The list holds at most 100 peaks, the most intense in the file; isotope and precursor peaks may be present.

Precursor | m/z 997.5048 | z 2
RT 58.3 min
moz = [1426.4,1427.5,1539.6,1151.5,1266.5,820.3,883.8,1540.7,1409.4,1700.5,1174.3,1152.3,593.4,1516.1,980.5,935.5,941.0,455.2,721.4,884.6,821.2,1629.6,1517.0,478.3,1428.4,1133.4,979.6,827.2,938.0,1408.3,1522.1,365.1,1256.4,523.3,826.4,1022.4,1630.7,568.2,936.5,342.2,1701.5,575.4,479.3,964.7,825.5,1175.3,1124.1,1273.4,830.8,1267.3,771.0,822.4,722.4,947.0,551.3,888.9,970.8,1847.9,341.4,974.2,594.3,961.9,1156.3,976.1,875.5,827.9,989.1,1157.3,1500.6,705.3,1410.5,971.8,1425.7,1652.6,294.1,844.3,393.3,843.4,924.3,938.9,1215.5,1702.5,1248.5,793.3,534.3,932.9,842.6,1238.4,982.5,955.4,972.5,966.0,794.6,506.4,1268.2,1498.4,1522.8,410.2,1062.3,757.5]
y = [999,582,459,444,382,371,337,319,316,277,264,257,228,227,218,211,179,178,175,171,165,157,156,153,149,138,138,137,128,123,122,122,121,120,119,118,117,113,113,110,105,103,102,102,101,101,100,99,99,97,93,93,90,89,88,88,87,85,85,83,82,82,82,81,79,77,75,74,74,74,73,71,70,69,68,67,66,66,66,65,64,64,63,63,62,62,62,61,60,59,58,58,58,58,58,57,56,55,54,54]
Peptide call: LNNLIC[+57.0215]DESDVKDLAFK
Posterior probability: 99%
Formula: C86H140N22O30S | Monoisotopic mass: 1992.9826 Da | Precursor error: +6.2 ppm | Intensity explained: 62% | Cleavages seen: 16 of 16 | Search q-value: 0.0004 | Observed mass: 1992.995 Da | Order not shown by the fragments: none
Peak labels: 294.1 is y2, 342.2 is b3, 365.1 is y3, 455.2 is b4, 478.3 is y4, 551.3 is b5-NH3, 568.2 is b5, 593.4 is y5, 594.3 is y5 isotope, 721.4 is y6, 722.4 is y6 isotope, 820.3 is y7, 821.2 is y7 isotope, 826.4 is b7-NH3, 827.2 is y14++, 843.4 is b7, 883.8 is y15++, 935.5 is y8, 936.5 is y8 isotope, 941.0 is y16++, 955.4 is b8-NH3, 972.5 is b8, 1022.4 is y9, 1133.4 is y10-H2O, 1151.5 is y10, 1152.3 is y10 isotope, 1156.3 is b10-H2O, 1174.3 is b10, 1175.3 is b10 isotope, 1248.5 is y11-H2O, 1256.4 is b11-NH3, 1266.5 is y11, 1273.4 is b11, 1426.4 is y12, 1427.5 is y12 isotope, 1539.6 is y13, 1540.7 is y13 isotope, 1629.6 is b14, 1630.7 is b14 isotope, 1652.6 is y14, 1700.5 is b15, 1701.5 is b15 isotope, 1847.9 is b16

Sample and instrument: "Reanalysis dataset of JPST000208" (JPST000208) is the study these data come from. Species sampled: Homo sapiens. Conditions of this sample: material: cultured cells; health: colorectal cancer; mixed cell lines: SW480 (non-metastatic) and SW620 (metastatic). Proteolysis was carried out with trypsin. Instrument for these spectra: LTQ Orbitrap Velos. The fragment scans are low resolution (about ±0.5 m/z).